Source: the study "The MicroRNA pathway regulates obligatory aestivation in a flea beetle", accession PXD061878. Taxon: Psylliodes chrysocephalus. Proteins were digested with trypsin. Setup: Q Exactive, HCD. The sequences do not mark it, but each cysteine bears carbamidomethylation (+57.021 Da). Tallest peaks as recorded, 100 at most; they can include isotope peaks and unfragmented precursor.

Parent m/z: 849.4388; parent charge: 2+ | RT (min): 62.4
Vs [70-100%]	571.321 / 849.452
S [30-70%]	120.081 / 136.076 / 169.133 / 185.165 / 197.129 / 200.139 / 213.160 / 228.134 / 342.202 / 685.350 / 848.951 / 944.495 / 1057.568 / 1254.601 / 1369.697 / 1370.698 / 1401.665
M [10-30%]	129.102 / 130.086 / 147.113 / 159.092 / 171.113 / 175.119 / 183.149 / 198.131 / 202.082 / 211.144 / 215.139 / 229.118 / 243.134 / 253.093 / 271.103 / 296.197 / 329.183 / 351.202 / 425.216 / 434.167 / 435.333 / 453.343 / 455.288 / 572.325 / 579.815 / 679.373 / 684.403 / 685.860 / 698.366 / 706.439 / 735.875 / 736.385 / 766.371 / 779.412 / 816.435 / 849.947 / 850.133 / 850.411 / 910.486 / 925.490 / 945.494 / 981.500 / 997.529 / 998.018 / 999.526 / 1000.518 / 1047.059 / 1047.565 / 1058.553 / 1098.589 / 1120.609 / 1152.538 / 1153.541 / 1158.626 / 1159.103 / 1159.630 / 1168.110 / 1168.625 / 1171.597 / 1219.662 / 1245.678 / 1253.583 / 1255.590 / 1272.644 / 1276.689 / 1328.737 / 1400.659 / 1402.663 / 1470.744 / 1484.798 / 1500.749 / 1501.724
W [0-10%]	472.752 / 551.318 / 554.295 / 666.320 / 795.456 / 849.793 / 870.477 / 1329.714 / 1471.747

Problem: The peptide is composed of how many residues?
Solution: Its length is 15 residues.

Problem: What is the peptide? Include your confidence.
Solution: NITPTNFDSVTFTLK [confident, 99%]

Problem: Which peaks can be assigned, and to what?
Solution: 120.081 immonium F, 129.102 y1-H2O+, 130.086 y1-NH3+, 147.113 y1+, 200.139 a2+, 228.134 b2+, 329.183 b3+, 685.350 y12++, 735.875 y13++, 795.456 y7+, 910.486 y8+, 1171.597 y10+, 1272.644 y11+, 1369.697 y12+, 1370.698 y12+ isotope, 1470.744 y13+, 1471.747 y13+ isotope
Looks chimeric with: LVEIVGSHDLGVGITLGAHQSIGFK (3+), giving 213.160 b2+, 342.202 b3+, 351.202 y3+, 455.288 b4+, 551.318 y5+, 679.373 y6+, 816.435 y7+, 944.495 y9+, 1158.626 y11+, 1219.662 b12+, 1276.689 b13+, 1328.737 y13+